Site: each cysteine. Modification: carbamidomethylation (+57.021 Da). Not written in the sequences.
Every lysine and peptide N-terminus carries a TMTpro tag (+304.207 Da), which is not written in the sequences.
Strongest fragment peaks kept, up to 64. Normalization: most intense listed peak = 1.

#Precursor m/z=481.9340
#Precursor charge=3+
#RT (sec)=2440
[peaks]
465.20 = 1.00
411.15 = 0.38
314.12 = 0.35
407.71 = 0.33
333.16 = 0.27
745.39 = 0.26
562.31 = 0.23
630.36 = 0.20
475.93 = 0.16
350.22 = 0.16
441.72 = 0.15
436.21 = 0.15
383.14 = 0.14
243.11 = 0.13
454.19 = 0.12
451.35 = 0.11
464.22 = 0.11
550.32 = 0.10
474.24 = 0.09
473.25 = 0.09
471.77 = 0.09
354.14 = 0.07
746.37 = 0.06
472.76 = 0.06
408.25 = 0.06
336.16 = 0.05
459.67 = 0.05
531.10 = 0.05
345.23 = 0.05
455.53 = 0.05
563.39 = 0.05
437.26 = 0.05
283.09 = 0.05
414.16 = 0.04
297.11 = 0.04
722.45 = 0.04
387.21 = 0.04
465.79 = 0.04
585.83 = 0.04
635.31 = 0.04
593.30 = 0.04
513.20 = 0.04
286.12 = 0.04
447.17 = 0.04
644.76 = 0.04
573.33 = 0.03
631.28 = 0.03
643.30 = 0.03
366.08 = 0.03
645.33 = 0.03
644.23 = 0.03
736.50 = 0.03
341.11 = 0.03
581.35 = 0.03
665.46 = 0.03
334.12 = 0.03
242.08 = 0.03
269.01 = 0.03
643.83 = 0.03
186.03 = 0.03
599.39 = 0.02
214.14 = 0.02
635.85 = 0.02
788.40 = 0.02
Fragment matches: 407.71 -> b5^2, 745.39 -> y7, 562.31 -> b3, 630.36 -> y6, 475.93 -> p-H2O^3, 350.22 -> b4^2, 441.72 -> y8^2, 436.21 -> b6^2, 550.32 -> b8^2, 474.24 -> y4, 473.25 -> b2-H2O, 746.37 -> y7 isotope, 345.23 -> y3, 563.39 -> b3 isotope, 573.33 -> y5, 631.28 -> y6 isotope
Assignment: VSAHDGVEAVR
Reliability: confident
Other candidates: nothing close
Calculated monoisotopic mass: 1442.7802 Da; Precursor error: -0.0 ppm; Share of listed intensity explained: 34%; Cleavages seen: 6 of 10; Protein: Myo-inositol 2-dehydrogenase (KY5_7290, A0A291QL72); Residues: 306-316; Organism: Streptomyces formicae; Precursor neutral mass: 1442.780 Da; Order not fixed by the main ion series: V1-A3, A9-R11

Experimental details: The origin of the sample is Streptomyces formicae. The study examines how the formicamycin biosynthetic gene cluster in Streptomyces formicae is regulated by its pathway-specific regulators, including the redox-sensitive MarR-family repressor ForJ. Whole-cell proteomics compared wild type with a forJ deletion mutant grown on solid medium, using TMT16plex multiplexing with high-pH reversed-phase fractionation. Conditions of this sample: material: whole-cell biomass; medium: SFM agar; time: 5 days growth. Peptides were produced with trypsin as the protease. The fragmentation method was CID, and the measurements were made on Orbitrap Eclipse. MS2 resolution: low (0.5 m/z tolerance).